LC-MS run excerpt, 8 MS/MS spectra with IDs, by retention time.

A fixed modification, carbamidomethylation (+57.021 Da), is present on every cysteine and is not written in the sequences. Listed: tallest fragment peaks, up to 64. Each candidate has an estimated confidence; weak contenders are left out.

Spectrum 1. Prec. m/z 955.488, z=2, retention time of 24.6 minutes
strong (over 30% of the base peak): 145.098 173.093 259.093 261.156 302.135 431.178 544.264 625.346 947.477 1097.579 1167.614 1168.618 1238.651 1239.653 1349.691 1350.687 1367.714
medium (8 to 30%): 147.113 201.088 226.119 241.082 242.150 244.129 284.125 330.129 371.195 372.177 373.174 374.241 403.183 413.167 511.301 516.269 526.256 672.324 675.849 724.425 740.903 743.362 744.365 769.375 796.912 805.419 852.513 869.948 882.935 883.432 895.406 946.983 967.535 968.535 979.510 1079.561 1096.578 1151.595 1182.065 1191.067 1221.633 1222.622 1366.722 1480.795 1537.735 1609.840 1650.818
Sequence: TAEELQAAEDKVNHLNK
Conf.: 99%
Chemical formula: C80H132N24O30
Monoisotopic mass: 1908.9541 Da
Order not fixed by the main ion series: T1-A2, K11-V12
Annotation: 147.113 (y1 +K), 261.156 (y2 +N), 374.241 (y3 +L), 511.301 (y4 +H), 625.346 (y5 +N), 852.513 (y7 +KV), 967.535 (y8 +D), 1096.578 (y9 +E), 1167.614 (y10 +A), 1238.651 (y11 +A), 1366.722 (y12 +Q), 173.093 (b2 +TA), 302.135 (b3 +E), 431.178 (b4 +E), 544.264 (b5 +L), 672.324 (b6 +Q), 743.362 (b7 +A), 244.129 (y2-NH3), 1079.561 (y9-NH3), 1221.633 (y11-NH3), 1349.691 (y12-NH3), 284.125 (b3-H2O), 413.167 (b4-H2O), 526.256 (b5-H2O), 145.098 (a2), 403.183 (a4), 516.269 (a5), 946.983 (prec-NH3++), 201.088 (internal-AE), 241.082 (internal-EE-H2O), 242.150 (internal-LQ), 259.093 (internal-EE), 330.129 (internal-AEE), 371.195 (internal-ELQ), 372.177 (internal-EEL), 373.174 (internal-EDK), 947.477 (prec-NH3++ isotope), 968.535 (y8 isotope), 1350.687 (y12-NH3 isotope)

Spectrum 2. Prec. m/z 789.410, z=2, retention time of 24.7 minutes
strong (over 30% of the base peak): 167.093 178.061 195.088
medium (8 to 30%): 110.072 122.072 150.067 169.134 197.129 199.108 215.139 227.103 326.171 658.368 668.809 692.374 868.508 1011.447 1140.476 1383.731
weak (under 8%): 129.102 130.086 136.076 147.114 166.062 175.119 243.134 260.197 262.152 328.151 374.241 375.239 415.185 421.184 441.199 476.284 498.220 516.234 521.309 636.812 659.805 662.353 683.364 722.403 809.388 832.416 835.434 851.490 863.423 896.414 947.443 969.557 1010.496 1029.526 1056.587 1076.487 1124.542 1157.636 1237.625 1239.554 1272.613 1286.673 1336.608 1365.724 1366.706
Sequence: GHPETSTPLHFNLK
Conf.: 99%
Chemical formula: C71H108N20O21
Monoisotopic mass: 1576.7998 Da
Order not fixed by the main ion series: G1-H2, P8-L9
Annotation: 147.114 (y1 +K), 260.197 (y2 +L), 374.241 (y3 +N), 521.309 (y4 +F), 658.368 (y5 +H), 868.508 (y7 +PL), 969.557 (y8 +T), 1056.587 (y9 +S), 1157.636 (y10 +T), 1286.673 (y11 +E), 1383.731 (y12 +P), 692.374 (y12++), 195.088 (b2 +GH), 421.184 (b4 +PE), 129.102 (y1-H2O), 130.086 (y1-NH3), 1365.724 (y12-H2O), 1366.706 (y12-NH3), 683.364 (y12-H2O++), 167.093 (a2), 199.108 (internal-TP), 227.103 (internal-PE), 328.151 (internal-PET), 415.185 (internal-PETS), 516.234 (internal-PETST), 722.403 (internal-PLHFNL), 110.072 (immonium H)

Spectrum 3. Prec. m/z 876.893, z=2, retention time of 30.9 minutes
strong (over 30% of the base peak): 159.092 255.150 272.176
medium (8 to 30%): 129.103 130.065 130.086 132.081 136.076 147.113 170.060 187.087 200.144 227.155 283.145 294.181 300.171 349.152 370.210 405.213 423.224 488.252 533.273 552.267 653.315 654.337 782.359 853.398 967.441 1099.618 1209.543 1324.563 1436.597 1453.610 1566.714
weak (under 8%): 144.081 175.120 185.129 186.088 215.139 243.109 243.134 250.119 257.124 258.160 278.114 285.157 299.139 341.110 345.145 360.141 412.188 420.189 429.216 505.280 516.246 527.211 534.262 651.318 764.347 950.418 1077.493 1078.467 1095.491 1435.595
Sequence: WLEDNQNAETEEFK
Conf.: 99%
Chemical formula: C76H109N19O29
Monoisotopic mass: 1751.7639 Da
Order not fixed by the main ion series: W1-L2
Annotation: 147.113 (y1 +K), 294.181 (y2 +F), 423.224 (y3 +E), 552.267 (y4 +E), 653.315 (y5 +T), 782.359 (y6 +E), 853.398 (y7 +A), 967.441 (y8 +N), 1095.491 (y9 +Q), 1209.543 (y10 +N), 1324.563 (y11 +D), 1453.610 (y12 +E), 300.171 (b2 +WL), 429.216 (b3 +E), 129.103 (y1-H2O), 130.086 (y1-NH3), 405.213 (y3-H2O), 534.262 (y4-H2O), 764.347 (y6-H2O), 950.418 (y8-NH3), 1077.493 (y9-H2O), 1078.467 (y9-NH3), 1435.595 (y12-H2O), 1436.597 (y12-NH3), 272.176 (a2), 186.088 (internal-NA), 215.139 (internal-LE-CO), 243.109 (internal-NQ), 243.134 (internal-LE), 360.141 (internal-ETE), 159.092 (immonium W)

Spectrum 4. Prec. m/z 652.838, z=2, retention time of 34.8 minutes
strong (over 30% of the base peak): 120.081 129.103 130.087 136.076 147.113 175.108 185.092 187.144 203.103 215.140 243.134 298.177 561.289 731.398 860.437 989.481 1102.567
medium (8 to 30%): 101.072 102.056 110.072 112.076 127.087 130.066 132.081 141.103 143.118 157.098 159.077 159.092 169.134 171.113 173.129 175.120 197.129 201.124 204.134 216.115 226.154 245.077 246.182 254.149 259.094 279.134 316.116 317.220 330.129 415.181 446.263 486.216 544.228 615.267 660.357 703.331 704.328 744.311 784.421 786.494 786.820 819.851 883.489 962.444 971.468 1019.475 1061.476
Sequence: TTIEEAVDEAVK
Conf.: 99%
Chemical formula: C55H93N13O23
Monoisotopic mass: 1303.6507 Da
Order not fixed by the main ion series: none
Annotation: 147.113 (y1 +K), 246.182 (y2 +V), 317.220 (y3 +A), 446.263 (y4 +E), 561.289 (y5 +D), 660.357 (y6 +V), 731.398 (y7 +A), 860.437 (y8 +E), 989.481 (y9 +E), 1102.567 (y10 +I), 203.103 (b2 +TT), 129.103 (y1-H2O), 130.087 (y1-NH3), 971.468 (y9-H2O), 185.092 (b2-H2O), 298.177 (b3-H2O), 175.108 (a2), 143.118 (internal-AV-CO), 171.113 (internal-AV), 187.144 (internal-TI-CO), 197.129 (internal-TI-H2O), 215.140 (internal-TI), 243.134 (internal-IE), 245.077 (internal-DE), 259.094 (internal-EE), 316.116 (internal-DEA), 330.129 (internal-EEA), 415.181 (internal-EAVD), 102.056 (immonium E)

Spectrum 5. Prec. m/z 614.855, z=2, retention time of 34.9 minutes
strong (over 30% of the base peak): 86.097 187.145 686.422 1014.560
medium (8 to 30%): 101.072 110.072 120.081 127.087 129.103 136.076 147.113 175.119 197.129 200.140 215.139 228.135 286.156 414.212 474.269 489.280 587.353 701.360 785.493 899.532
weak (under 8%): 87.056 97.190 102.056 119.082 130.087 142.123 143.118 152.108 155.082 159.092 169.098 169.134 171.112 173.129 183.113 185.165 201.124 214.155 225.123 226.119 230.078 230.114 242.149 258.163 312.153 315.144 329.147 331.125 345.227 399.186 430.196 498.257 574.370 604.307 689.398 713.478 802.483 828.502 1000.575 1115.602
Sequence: TIGEDALVVGVR
Conf.: 90%
Chemical formula: C53H93N15O18
Monoisotopic mass: 1227.6823 Da
Order not fixed by the main ion series: T1-I2, G3-E4, D5-V11
Annotation: 175.119 (y1 +R), 828.502 (y8), 1014.560 (y10 +GE), 215.139 (b2 +TI), 197.129 (b2-H2O), 187.145 (a2), 86.097 (immonium L/I), 102.056 (immonium E)

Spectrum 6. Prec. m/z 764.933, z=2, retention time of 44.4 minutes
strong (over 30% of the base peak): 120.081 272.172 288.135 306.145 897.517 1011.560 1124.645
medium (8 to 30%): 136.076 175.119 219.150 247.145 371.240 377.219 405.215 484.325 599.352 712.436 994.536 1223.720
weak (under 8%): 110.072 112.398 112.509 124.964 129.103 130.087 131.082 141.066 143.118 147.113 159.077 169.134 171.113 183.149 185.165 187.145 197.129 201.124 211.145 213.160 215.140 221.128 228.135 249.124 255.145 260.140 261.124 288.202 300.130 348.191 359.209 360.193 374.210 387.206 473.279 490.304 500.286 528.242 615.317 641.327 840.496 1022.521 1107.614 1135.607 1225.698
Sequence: GTFVINGQLDIVPR
Conf.: 99%
Chemical formula: C69H113N19O20
Monoisotopic mass: 1527.8409 Da
Order not fixed by the main ion series: G1-T2
Annotation: 175.119 (y1 +R), 272.172 (y2 +P), 371.240 (y3 +V), 484.325 (y4 +I), 599.352 (y5 +D), 712.436 (y6 +L), 840.496 (y7 +Q), 897.517 (y8 +G), 1011.560 (y9 +N), 1124.645 (y10 +I), 1223.720 (y11 +V), 159.077 (b2 +GT), 306.145 (b3 +F), 405.215 (b4 +V), 255.145 (y2-NH3), 994.536 (y9-NH3), 1107.614 (y10-NH3), 141.066 (b2-H2O), 288.135 (b3-H2O), 387.206 (b4-H2O), 500.286 (b5-H2O), 615.317 (b6-NH3), 131.082 (a2), 377.219 (a4), 169.134 (internal-VP-CO), 185.165 (internal-VI-CO), 197.129 (internal-VP), 213.160 (internal-VI), 219.150 (internal-FV-CO), 221.128 (internal-TF-CO), 228.135 (internal-IN), 247.145 (internal-FV), 249.124 (internal-TF), 300.130 (internal-NGQ), 348.191 (internal-TFV), 120.081 (immonium F)

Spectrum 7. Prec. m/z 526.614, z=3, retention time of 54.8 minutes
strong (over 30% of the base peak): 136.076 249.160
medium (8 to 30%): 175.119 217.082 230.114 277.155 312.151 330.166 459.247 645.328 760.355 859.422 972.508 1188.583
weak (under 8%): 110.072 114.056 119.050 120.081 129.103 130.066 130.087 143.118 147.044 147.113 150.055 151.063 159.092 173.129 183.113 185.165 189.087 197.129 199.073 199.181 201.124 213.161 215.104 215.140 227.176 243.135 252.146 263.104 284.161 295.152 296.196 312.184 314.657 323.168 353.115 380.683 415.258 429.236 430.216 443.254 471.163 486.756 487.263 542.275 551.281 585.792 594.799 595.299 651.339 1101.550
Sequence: YLLSELVDWFHR
Conf.: 99%
Chemical formula: C76H108N18O19
Monoisotopic mass: 1576.8038 Da
Order not fixed by the main ion series: Y1-L2, F10-H11
Annotation: 175.119 (y1 +R), 459.247 (y3 +FH), 645.328 (y4 +W), 323.168 (y4++), 760.355 (y5 +D), 380.683 (y5++), 859.422 (y6 +V), 430.216 (y6++), 972.508 (y7 +L), 486.756 (y7++), 1101.550 (y8 +E), 551.281 (y8++), 1188.583 (y9 +S), 594.799 (y9++), 651.339 (y10++ +L), 277.155 (b2 +YL), 295.152 (y2-NH3), 314.657 (y4-NH3++), 542.275 (y8-H2O++), 585.792 (y9-H2O++), 249.160 (a2), 173.129 (internal-LS-CO), 183.113 (internal-LS-H2O), 185.165 (internal-LV-CO), 189.087 (internal-SE-CO), 199.073 (internal-SE-H2O), 199.181 (internal-LL-CO), 201.124 (internal-LS), 213.161 (internal-LV), 215.104 (internal-VD), 215.140 (internal-EL-CO), 217.082 (internal-SE), 227.176 (internal-LL), 243.135 (internal-EL), 330.166 (internal-LSE), 429.236 (internal-SELV), 443.254 (internal-LLSE), 110.072 (immonium H), 120.081 (immonium F), 136.076 (immonium Y), 159.092 (immonium W), 595.299 (y9++ isotope)

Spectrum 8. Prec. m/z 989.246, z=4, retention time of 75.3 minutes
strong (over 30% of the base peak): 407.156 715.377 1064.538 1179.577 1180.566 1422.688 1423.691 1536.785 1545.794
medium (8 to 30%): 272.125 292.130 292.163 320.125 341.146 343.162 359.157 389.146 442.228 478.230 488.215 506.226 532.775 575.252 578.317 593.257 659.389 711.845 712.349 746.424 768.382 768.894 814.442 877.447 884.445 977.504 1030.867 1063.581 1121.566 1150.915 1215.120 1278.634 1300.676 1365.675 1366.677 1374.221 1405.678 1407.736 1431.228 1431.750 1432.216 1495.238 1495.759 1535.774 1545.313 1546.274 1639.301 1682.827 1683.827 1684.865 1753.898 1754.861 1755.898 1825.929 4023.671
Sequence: SFGDVSSSVVEDFGLAYKQLAAFIGSVDSYVHSSASVK
Conf.: 90%
Chemical formula: C178H269N43O59
Monoisotopic mass: 3952.9371 Da
Order not fixed by the main ion series: S1-G3, S7-V10, E11-A21, S33-K38
Annotation: 578.317 (y6), 715.377 (y7 +H), 814.442 (y8 +V), 977.504 (y9 +Y), 1064.538 (y10 +S), 532.775 (y10++), 1179.577 (y11 +D), 1278.634 (y12 +V), 1365.675 (y13 +S), 1422.688 (y14 +G), 711.845 (y14++), 1535.774 (y15 +I), 768.382 (y15++), 1682.827 (y16 +F), 1753.898 (y17 +A), 877.447 (y17++), 1495.238 (y28++), 292.130 (b3 +SFG), 407.156 (b4 +D), 506.226 (b5 +V), 593.257 (b6 +S), 1405.678 (y14-NH3), 389.146 (b4-H2O), 488.215 (b5-H2O), 575.252 (b6-H2O), 478.230 (a5), 272.125 (internal-GDV), 320.125 (internal-FGD), 359.157 (internal-GDVS), 712.349 (y14++ isotope), 1366.677 (y13 isotope), 1423.691 (y14 isotope), 1536.785 (y15 isotope)

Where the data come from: Proteins were cut into peptides with trypsin. Instrument for these spectra: Q Exactive HF.